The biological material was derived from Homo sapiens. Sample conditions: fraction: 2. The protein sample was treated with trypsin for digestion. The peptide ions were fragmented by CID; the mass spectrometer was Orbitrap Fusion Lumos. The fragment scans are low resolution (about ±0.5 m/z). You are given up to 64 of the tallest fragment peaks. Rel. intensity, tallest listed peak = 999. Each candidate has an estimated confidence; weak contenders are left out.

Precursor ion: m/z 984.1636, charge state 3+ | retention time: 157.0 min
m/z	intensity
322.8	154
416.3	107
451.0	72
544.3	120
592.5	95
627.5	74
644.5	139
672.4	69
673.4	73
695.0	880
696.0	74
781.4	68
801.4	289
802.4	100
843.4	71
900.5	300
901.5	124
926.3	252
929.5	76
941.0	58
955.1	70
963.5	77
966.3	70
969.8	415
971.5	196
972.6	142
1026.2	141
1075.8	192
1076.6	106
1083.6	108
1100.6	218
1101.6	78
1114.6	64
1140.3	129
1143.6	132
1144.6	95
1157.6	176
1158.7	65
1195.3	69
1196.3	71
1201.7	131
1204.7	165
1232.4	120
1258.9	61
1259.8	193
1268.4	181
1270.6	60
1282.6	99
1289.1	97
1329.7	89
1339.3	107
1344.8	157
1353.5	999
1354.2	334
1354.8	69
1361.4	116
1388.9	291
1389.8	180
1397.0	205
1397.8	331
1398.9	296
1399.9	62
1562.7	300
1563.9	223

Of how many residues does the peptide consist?
Peptide length = 23 residues.

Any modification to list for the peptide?
Yes, specifically a TMT 6/10/11-plex tag on the N-terminus.

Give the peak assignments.
y5 = 644.5 | y5++ = 322.8 | y12++ = 695.0 | y16++ = 926.3 | y18++ = 1026.2 | y19++ = 1075.8 | y20++ = 1140.3 | y22++ = 1268.4 | b1 = 416.3 | b2 = 544.3 | b3 = 672.4 | b4 = 801.4 | b5 = 900.5 | b6 = 971.5 | b7 = 1100.6 | b8 = 1201.7 | b11 = 1562.7 | b19++ = 1232.4 | b20++ = 1289.1 | b21++ = 1353.5 | b22++ = 1388.9 | y5-NH3 = 627.5 | y7-NH3 = 843.4 | y10-NH3 = 1157.6 | y11-NH3 = 1270.6 | y21-H2O++ = 1195.3 | b7-NH3 = 1083.6 | b9-H2O = 1282.6 | b4 isotope = 802.4 | b5 isotope = 901.5 | b6 isotope = 972.6 | b7 isotope = 1101.6 | y10-NH3 isotope = 1158.7 | b11 isotope = 1563.9

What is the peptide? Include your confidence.
1. (tmt)-WQQEVAETVFDTINAETDRLEAR	99%

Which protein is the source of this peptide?
Beta-adrenergic receptor kinase 1 (GRK2, P25098), residues 517 to 539.

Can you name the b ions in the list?
b1, b2, b3, b4, b5, b6, b7, b8, b11, b19, b20, b21 and b22.